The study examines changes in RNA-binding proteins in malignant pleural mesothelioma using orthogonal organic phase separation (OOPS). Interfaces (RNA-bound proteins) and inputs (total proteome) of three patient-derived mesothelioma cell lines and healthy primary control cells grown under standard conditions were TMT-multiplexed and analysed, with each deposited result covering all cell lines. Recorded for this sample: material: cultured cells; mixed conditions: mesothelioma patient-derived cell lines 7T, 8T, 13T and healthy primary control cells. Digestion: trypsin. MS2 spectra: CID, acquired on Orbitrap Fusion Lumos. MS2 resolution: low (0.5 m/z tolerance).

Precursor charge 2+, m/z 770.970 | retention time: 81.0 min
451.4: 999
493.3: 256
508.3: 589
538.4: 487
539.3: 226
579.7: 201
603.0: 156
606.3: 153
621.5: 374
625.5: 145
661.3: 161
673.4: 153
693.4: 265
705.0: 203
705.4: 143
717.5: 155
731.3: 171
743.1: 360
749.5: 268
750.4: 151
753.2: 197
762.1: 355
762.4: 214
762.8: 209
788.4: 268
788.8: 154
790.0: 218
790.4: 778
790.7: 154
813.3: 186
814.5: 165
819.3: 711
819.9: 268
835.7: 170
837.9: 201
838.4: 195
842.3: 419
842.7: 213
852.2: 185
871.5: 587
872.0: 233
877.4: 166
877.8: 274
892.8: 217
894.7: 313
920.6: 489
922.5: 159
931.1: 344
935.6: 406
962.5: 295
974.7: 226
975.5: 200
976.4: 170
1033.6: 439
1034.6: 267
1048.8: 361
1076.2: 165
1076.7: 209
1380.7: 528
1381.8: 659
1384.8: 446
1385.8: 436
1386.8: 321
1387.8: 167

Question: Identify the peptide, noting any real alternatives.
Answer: (+304.21)-GMISNLLGK(+304.21) - 99%

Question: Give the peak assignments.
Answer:
451.4  y1
493.3  b2
508.3  y2
606.3  b3
621.5  y3
693.4  b4
717.5  y4-NH3
762.1  p-H2O²⁺
920.6  b6
935.6  y6
1033.6  b7
1034.6  b7 isotope
1048.8  y7

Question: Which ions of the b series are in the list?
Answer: b2, b3, b4, b6 and b7.

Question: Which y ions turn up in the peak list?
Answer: y1, y2, y3, y6 and y7.

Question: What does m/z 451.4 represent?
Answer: m/z 451.4: y1, the last residue (K), charge 1+.

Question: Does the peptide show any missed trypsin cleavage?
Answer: No missed sites.